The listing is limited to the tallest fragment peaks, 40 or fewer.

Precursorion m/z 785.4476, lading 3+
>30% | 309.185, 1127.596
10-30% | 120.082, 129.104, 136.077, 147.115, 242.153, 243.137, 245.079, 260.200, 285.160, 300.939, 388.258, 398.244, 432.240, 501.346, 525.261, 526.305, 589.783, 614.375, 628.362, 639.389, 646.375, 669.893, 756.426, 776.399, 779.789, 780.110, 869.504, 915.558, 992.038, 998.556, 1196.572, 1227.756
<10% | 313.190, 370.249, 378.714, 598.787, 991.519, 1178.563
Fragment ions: y1 +K (147.115) | y2 +L (260.200) | y4 +QI (501.346) | y8 (915.558) | y11 +PSK (1227.756) | y11++ (614.375) | b3 +RFQ (432.240) | b5 +PV (628.362) | b6 +Q (756.426) | b6++ (378.714) | b7 +I (869.504) | b8 +E (998.556) | b9 +E (1127.596) | b17++ (991.519) | y1-H2O (129.104) | y12-H2O++ (669.893) | b13-NH3++ (776.399) | int PSK (313.190) | Imm-F (120.082)
Likeliest peptide: RFQPVQIEEPSKEATIQILK
Est. probability: 99%
PTMs: none; Theoretical neutral mass: 2353.3005 Da; Precursor error: +8.7 ppm; Matched intensity: 43%; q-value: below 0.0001; Order taken from the database: R1-Q3, P4-V5, P10-K12, E13-I16

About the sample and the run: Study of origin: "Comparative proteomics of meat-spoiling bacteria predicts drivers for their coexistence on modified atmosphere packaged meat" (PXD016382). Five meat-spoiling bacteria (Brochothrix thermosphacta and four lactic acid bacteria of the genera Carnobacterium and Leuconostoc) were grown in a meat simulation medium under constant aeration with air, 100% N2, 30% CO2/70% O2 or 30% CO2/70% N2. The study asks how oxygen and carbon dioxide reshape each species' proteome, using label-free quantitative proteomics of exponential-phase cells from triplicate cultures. Sample conditions: material: bacterial cells; medium: meat simulation medium; time: exponential growth phase. Cleaved with trypsin. Spectra from Q Exactive HF-X, fragmentation method HCD.